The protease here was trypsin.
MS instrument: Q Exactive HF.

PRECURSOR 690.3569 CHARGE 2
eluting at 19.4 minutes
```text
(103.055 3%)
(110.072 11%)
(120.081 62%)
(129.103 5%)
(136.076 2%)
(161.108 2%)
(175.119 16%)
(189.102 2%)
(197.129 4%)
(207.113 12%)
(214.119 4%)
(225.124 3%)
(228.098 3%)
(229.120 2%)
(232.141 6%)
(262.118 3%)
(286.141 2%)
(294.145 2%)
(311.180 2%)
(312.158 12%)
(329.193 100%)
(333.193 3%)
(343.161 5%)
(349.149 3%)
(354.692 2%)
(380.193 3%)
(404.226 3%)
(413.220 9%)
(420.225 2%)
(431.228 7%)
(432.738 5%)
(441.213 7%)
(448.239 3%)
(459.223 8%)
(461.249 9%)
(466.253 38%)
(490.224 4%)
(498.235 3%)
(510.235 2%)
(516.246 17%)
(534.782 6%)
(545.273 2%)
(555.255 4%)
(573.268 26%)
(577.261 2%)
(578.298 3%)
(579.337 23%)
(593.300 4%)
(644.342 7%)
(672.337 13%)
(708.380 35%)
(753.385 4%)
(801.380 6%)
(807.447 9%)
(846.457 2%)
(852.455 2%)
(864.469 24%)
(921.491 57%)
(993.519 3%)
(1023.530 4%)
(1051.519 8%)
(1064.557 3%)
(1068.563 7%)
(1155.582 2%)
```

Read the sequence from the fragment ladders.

Precursor m/z 690.3569 at 2+ works out to 1378.699 Da neutral mass.

y series, reading in from the C-terminus, initial value water plus a proton (19.018):
y1 175.119: +156.101 = R
y2 232.141: +57.022 = G
y3 329.193: +97.052 = P
y4 466.253: +137.060 = H
y5 579.337: +113.084 = L/I
y6 708.380: +129.043 = E
y7 807.447: +99.067 = V
y8 864.469: +57.022 = G
y9 921.491: +57.022 = G
y10 1068.563: +147.072 = F
y11 1155.582: +87.019 = S
Subtract the last y ion from the whole peptide (MH+): 224.12 = an unresolved gap

b ions, from the N-terminus, starting at a proton (1.007):
b? 225.124: +224.117 = an unresolved gap
b? 312.158: +87.034 = S
b? 459.223: +147.065 = F
b? 516.246: +57.023 = G
b? 573.268: +57.022 = G
b? 672.337: +99.069 = V
b? 801.380: +129.043 = E
b? 1051.519: +250.139 = a gap that may be H + L/I (this step gives no order)
(MH+ - H2O) less the final b ion: 310.18 = an unresolved gap

So far the sequence reads [gap 224.117]SFGGVELHPGR, with masses in place of the unread parts. L = Leu or Ile.

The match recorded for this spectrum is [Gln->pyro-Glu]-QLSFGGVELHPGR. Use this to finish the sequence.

[Gln->pyro-Glu]-QL weighs 224.116, for the gap of 224.117.
Peptide mass: 1378.699 Da (calculated).

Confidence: 99%
Fragment matches:
y1: 175.12
y2: 232.14
y3: 329.19
y4: 466.25
y5: 579.34
y6: 708.38
y6++: 354.69
y7: 807.45
y7++: 404.23
y8: 864.47
y8++: 432.74
y9: 921.49
y9++: 461.25
y10: 1068.56
y10++: 534.78
y11: 1155.58
y11++: 578.30
b2: 225.12
b3: 312.16
b4: 459.22
b5: 516.25
b6: 573.27
b7: 672.34
b8: 801.38
b10: 1051.52
y4-H2O: 448.24
y8-H2O: 846.46
b2-H2O: 207.11
b3-H2O: 294.15
b4-H2O: 441.21
b5-H2O: 498.24
b6-H2O: 555.26
a2: 197.13
a4: 431.23
a6: 545.27
a7: 644.34
a10: 1023.53
GGV internal: 214.12
VE internal: 229.12
FGG internal: 262.12
GVE internal: 286.14
GGVE internal: 343.16
SFGG internal: 349.15
ELH internal: 380.19
Imm-H: 110.07
Imm-F: 120.08